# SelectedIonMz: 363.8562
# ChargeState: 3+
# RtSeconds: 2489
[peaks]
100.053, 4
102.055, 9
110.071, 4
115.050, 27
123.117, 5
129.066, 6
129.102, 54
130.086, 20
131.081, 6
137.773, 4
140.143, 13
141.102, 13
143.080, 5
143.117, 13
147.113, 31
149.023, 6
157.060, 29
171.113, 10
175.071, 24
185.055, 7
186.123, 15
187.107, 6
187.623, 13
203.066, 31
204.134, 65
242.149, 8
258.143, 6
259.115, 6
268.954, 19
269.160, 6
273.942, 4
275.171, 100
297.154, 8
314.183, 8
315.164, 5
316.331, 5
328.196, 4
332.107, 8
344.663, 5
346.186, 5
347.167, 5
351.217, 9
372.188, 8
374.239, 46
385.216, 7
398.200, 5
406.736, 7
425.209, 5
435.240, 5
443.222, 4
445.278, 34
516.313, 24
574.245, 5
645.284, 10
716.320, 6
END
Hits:
1. SDEK(+114.04)AAVAGK | 0.99
Molecular formula: C44H76N14O18
Theoretical neutral mass: 1088.5462 Da
Precursor error: +0.5 ppm
Bonds covered: 8 of 9
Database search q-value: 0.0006
Taxon: Homo sapiens
Explained peaks: 102.055 -> immonium E, 129.066 -> int AG, 129.102 -> y1-H2O, 130.086 -> y1-NH3, 143.080 -> int AA, 143.117 -> int AV-CO, 147.113 -> y1, 171.113 -> int AV, 175.071 -> a2, 185.055 -> b2-H2O, 186.123 -> y2-H2O, 187.107 -> y2-NH3, 187.623 -> y4++, 203.066 -> b2, 204.134 -> y2, 242.149 -> int AAV, 258.143 -> y3-NH3, 275.171 -> y3, 314.183 -> int K(+114.04)A, 332.107 -> b3, 372.188 -> int EK(+114.04), 374.239 -> y4, 385.216 -> int K(+114.04)AA, 435.240 -> y8-H2O++, 443.222 -> int EK(+114.04)A, 445.278 -> y5, 516.313 -> y6, 574.245 -> b4, 645.284 -> b5, 716.320 -> b6

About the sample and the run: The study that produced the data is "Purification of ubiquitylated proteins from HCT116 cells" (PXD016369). The sample was prepared from Homo sapiens. Sample details: strain: HCT116; material: cells; health: colon carcinoma; treatment: untreated; dose: 0 M; time: 0 min; extract: di-Gly peptide enrichment of TUBE-captured ubiquitylated proteins. Enzymatic digestion was performed using trypsin. Source instrument: Q Exactive.